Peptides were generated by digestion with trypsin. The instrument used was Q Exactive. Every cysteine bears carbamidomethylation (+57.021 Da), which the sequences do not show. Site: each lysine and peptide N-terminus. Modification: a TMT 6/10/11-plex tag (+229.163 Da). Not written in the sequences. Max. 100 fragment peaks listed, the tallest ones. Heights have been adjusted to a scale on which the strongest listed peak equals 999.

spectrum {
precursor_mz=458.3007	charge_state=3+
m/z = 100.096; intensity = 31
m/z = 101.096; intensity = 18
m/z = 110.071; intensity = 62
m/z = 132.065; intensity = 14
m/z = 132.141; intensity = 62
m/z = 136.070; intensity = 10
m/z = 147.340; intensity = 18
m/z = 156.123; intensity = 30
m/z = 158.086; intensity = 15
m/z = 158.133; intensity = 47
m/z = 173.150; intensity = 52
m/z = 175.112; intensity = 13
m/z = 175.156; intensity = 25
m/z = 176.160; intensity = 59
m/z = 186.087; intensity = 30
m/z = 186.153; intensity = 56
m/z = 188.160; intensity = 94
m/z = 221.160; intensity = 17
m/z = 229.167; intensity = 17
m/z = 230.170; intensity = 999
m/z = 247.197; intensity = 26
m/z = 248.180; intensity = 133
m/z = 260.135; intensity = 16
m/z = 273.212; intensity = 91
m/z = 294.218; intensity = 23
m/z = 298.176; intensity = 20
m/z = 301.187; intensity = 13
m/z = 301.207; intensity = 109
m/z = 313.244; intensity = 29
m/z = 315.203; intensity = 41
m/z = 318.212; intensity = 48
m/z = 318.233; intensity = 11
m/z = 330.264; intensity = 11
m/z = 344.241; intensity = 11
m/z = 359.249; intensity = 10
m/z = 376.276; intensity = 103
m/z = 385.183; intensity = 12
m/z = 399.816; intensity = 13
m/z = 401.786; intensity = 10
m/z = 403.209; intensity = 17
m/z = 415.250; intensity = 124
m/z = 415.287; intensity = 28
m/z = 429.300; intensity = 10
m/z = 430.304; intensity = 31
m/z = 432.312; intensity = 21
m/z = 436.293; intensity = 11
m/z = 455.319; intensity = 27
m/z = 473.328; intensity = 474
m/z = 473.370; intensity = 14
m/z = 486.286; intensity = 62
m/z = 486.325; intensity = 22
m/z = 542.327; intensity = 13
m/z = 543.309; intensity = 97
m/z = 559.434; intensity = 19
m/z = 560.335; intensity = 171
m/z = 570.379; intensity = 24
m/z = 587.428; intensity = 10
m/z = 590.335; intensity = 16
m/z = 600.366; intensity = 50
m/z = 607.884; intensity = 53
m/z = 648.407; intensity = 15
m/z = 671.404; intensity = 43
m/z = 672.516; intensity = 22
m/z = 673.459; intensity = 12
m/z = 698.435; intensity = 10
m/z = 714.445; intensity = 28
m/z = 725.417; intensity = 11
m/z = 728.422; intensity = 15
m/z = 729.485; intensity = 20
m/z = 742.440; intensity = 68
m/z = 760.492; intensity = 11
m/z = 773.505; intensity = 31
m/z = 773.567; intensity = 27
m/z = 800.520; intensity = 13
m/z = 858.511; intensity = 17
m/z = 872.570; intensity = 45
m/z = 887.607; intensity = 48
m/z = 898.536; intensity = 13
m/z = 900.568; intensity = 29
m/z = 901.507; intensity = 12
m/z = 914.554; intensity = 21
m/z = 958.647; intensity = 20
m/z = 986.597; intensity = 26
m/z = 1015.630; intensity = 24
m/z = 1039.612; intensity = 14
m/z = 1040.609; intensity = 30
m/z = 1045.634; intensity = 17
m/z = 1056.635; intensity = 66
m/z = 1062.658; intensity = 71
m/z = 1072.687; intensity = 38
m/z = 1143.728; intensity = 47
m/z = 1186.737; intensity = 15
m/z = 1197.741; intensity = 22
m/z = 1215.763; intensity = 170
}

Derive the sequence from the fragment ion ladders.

The precursor m/z of 458.3007 at charge 3+ translates to a neutral mass of 1371.880 Da.

y ladder, read from the C-terminal end, beginning with water plus a proton (19.018):
y1 376.276: +357.258 = K(+229.16)
y2 473.328: +97.052 = P
y4 887.607: +414.279 = a gap that may be G + K(+229.16) (this step gives no order)
y5 958.647: +71.040 = A
y6 1072.687: +114.040 = N
What is left from the last y ion to MH+: 300.20 = A with the terminal +229.16

The b ladder begins at 1.007 (a proton) and is read from the N-terminus:
b1 301.207: +300.200 = A with the terminal +229.16
b2 415.250: +114.043 = N
b3 486.286: +71.036 = A
b4 543.309: +57.023 = G
b5 900.568: +357.259 = K(+229.16)
(MH+ - H2O) less the final b ion: 454.31 = a gap that may be K(+229.16) + P (this step gives no order)

The peptide in the match is ANAGKPK, at 1371.881 Da by calculation.

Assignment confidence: 99%
Labelled peaks: cleaved tag = 230.17 | y2 = 473.33 | b2 = 415.25 | b1 = 301.21 | y1 = 376.28 | b4 = 543.31 | a1 = 273.21 | b3 = 486.29 | internal NAGK = 600.37 | y4 = 887.61 | a5 = 872.57 | y6 = 1072.69 | b5 = 900.57 | y2-H2O = 455.32 | internal AGK = 486.33 | y5 = 958.65 | y1-NH3 = 359.25